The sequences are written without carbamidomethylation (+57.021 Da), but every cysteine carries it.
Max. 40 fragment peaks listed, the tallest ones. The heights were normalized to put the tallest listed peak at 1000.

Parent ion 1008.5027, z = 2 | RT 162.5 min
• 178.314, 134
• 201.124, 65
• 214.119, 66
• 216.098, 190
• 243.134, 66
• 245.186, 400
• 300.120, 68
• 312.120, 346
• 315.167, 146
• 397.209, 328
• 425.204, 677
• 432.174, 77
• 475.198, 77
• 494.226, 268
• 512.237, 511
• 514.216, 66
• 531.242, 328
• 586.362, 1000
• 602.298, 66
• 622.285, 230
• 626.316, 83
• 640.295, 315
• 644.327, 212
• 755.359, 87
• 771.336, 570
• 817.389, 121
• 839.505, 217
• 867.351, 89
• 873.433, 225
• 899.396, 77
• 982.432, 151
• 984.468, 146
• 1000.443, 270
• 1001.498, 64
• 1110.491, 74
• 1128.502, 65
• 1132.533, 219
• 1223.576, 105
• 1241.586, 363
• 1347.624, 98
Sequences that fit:
1. [Gln->pyro-Glu]-QAELSQMQTQISETNVIL, 0.99
PTMs: cyclisation to pyroglutamate on the N-terminus; Error: +1.4 ppm; Explained intensity: 63%; From protein: Keratin, type II cytoskeletal 1 (KRT1, P04264); Location: 320-337; Organism: Homo sapiens; Precursor neutral mass: 2014.991 Da
Interpreted peaks: int(LS) (201.124); int(NV) (214.119); int(SQ) (216.098); int(EL) (243.134); y2 (245.186); b3 (312.120); int(TNV) (315.167); a4 (397.209); b4 (425.204); int(SETN) (432.174); int(SQMQ) (475.198); b5-H2O (494.226); b5 (512.237); b6-H2O (622.285); b6 (640.295); b7 (771.336); b8 (899.396); b9-H2O (982.432); b9 (1000.443); b10-H2O (1110.491); b10 (1128.502); b11-H2O (1223.576); b11 (1241.586)

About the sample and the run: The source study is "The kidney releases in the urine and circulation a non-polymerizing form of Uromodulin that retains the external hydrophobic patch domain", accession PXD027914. Source species: Homo sapiens. The protease used was chymotrypsin. Frag. method: HCD.